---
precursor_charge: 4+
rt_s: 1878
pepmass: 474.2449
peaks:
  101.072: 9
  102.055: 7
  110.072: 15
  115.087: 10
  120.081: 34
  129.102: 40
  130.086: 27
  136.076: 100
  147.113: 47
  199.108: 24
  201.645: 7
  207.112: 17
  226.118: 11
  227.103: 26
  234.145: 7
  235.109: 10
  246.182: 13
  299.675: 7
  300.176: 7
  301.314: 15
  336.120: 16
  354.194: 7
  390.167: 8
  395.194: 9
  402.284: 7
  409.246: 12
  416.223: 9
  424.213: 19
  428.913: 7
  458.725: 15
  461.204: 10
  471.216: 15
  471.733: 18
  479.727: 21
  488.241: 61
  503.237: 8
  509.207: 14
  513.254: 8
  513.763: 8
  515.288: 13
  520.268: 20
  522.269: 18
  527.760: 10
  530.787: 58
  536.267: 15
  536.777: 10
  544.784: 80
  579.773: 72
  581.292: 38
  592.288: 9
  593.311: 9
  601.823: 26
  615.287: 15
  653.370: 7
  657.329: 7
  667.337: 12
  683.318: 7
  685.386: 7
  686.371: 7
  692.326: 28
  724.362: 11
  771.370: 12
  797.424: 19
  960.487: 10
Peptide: NYREQRQLPQGDYVK
Probability: 0.99
Modified residues: none | Elemental formula: C82H128N26O26 | Theoretical neutral mass: 1892.9493 Da | Error: +0.6 ppm | Matched intensity: 45% | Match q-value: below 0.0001 | Measured neutral mass: 1892.950 Da | Order not fixed by the main ion series: N1-R6, G11-D12
Peak identities:
imm(Q): 101.07
imm(E): 102.06
y1-H2O: 129.10
y1-NH3: 130.09
imm(Y): 136.08
y1: 147.11
y2: 246.18
int(GDY): 336.12
y7-NH3 2+: 395.19
y3: 409.25
b6 2+: 424.21
b7-NH3 2+: 479.73
b7 2+: 488.24
b8-NH3 2+: 536.27
b8 2+: 544.78
y5: 581.29
b9 2+: 593.31
y6-NH3: 692.33

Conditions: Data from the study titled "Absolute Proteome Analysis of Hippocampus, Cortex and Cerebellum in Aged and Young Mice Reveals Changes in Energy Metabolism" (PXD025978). Source species: Mus musculus. Experimental condition: strain: C57BL/10J; extract: SDS lysate, MED FASP LysC and trypsin digest. The proteins underwent trypsin digestion. Acquired on Q Exactive HF with HCD.